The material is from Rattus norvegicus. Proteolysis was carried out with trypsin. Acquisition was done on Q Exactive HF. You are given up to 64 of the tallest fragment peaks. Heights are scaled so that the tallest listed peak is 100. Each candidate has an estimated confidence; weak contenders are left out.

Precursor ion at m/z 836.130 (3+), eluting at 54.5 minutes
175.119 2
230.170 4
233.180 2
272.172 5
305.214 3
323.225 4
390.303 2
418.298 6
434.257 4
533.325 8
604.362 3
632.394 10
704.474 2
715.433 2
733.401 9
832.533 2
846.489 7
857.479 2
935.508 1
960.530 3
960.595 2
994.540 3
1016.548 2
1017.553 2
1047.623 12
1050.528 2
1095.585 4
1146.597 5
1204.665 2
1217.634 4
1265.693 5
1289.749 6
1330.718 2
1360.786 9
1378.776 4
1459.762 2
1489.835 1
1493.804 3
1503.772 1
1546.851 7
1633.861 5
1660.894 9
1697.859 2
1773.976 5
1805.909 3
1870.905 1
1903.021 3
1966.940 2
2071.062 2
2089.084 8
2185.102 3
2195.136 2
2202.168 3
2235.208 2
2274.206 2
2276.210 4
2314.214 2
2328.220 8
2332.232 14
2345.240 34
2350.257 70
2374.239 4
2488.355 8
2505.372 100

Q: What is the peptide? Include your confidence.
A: (tmtpro)-LGEEINGEALESQQK(tmtpro)PR (very strong)

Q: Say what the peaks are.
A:
175.119  y1+
272.172  y2+
704.474  y3+
832.533  y4+
960.595  y5+
1047.623  y6+
1289.749  y8+
1360.786  y9+
1489.835  y10+
1546.851  y11+
1660.894  y12+
1773.976  y13+
1903.021  y14+
2089.084  y16+
418.298  b1+
604.362  b3+
733.401  b4+
846.489  b5+
960.530  b6+
1017.553  b7+
1146.597  b8+
1217.634  b9+
1330.718  b10+
1459.762  b11+
2235.208  b15+
2071.062  y16-H2O+
390.303  a1+
305.214  tag ion

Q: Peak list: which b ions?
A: b1, b3, b4, b5, b6, b7, b8, b9, b10, b11 and b15.